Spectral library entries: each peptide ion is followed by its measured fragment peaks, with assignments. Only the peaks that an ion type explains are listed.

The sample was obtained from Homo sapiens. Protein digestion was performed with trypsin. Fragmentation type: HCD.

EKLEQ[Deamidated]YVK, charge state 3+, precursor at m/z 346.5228
129.103 60 y1-18
130.087 38 y1-17
136.076 74 Imm-Y
147.113 100 y1
205.126 18 y3^2
215.139 4 LE-28 internal
228.171 9 y2-18
235.144 17 YV-28 internal
240.135 50 b2-18
241.634 11 b4-18^2
243.134 5 LE internal
246.182 74 y2
263.140 7 YV internal
293.114 6 Q[Deamidated]Y internal
306.155 4 b5-18^2
353.219 96 b3-18
409.245 90 y3
446.246 5 y7-17^2
454.759 8 y7^2
482.262 48 b4-18
520.278 37 y4-18
538.288 42 y4
611.304 19 b5-18
649.319 8 y5-18
Match probability: 99%

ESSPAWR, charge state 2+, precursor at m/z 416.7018
141.103 4 PA-28 internal
158.093 4 y1-17
169.099 6 PA internal
175.120 44 y1
189.088 53 a2
199.073 8 b2-18
217.083 59 b2
265.150 10 y4^2
344.173 5 y2-17
361.199 54 y2
383.159 5 b4-18
432.238 84 y3
529.291 100 y4
616.326 9 y5
Match probability: 99%

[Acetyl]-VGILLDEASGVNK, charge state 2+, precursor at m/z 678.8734
129.102 25 y1-18
147.113 10 y1
171.114 6 a2
199.108 8 b2
244.132 5 y2-17
261.157 33 y2
284.197 46 a3
312.192 100 b3
417.246 11 y4
425.278 40 b4
504.276 19 y5
538.363 6 b5
704.365 23 y7
819.384 68 y8
932.468 63 y9
1045.550 65 y10
Match probability: 99%

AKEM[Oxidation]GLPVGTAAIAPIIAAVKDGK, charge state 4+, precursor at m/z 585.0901
129.104 40 y1-18
147.114 18 y1
157.135 23 AI-28 internal
169.099 13 AP internal
183.151 31 LP-28 internal
185.130 29 AI internal
204.136 42 y2
211.146 36 LP internal
256.168 29 AAI internal
282.184 13 IAP internal
301.154 16 y3-18
319.164 15 y3
324.231 12 PII internal
372.194 48 b7^2
395.270 14 IAPI internal
447.259 23 y4
466.306 16 PIIAA internal
491.759 17 b10-18^2
506.318 100 y10^2
527.279 19 b11-18^2
541.838 61 y11^2
546.331 25 y5
562.797 26 b12-18^2
582.329 17 b6-64
598.378 27 y12^2
617.367 43 y6
619.340 18 b13-18^2
633.897 29 y13^2
646.328 88 b6
654.859 22 b14-18^2
669.419 16 y14^2
688.405 85 y7
789.479 41 y17-17^2
801.490 64 y8
837.516 12 y18-18^2
842.451 28 b8
899.474 17 b9
914.577 15 y9
1011.628 99 y10
1082.666 36 y11
Match probability: 99%